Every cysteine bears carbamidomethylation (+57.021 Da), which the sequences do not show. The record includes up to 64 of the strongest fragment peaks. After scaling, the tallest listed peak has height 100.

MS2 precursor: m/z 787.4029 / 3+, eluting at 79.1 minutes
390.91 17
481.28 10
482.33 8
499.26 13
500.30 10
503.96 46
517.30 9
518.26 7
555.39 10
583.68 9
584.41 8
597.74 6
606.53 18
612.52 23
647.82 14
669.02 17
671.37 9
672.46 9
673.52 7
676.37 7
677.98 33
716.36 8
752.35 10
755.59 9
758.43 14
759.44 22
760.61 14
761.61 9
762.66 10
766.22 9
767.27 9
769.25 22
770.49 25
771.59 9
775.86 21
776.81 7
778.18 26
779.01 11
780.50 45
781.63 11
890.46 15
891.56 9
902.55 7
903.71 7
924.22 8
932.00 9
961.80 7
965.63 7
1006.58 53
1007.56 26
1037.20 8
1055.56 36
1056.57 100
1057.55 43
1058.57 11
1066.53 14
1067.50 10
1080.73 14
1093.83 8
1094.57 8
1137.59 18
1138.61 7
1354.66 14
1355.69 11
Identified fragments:
  390.91 y7++
  481.28 y4-NH3+
  503.96 y9++
  555.39 y5+
  597.74 b12++
  612.52 y11++
  647.82 y12++
  669.02 b13-H2O++
  677.98 b13++
  780.50 y7+
  781.63 y7+ 13C
  924.22 y17++
  932.00 b18++
  965.63 b9+
  1006.58 y9+
  1007.56 y9+ 13C
  1037.20 b20++
  1066.53 b10+
  1067.50 b10+ 13C
  1080.73 y20++
  1093.83 b21++
  1137.59 b11+
  1138.61 b11+ 13C
  1354.66 b13+
  1355.69 b13+ 13C
Best match: TVAELSQHVTAGCPEPQGPILR
Certainty: 99%
Chemical formula: C101H166N30O33S
Monoisotopic mass: 2359.1954 Da
Cleavages seen: 12 of 21
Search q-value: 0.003
Source protein: 4-aminobutyrate aminotransferase, mitochondrial (A0A8W8M0I2)
Precursor neutral mass: 2359.187 Da
Stretches of unproven order: T1-V2, A3-L5, S6-V9, P14-E15, P16-Q17, P19-I20

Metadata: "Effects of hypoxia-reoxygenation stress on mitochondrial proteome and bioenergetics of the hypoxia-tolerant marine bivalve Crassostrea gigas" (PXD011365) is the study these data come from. Taxon: Magallana gigas. The sample: material: gill mitochondria; extract: phosphoprotein-enriched mitochondrial proteins. Proteolysis was carried out with trypsin. Fragmentation type: CID. Fragment m/z values are accurate only to about 0.5.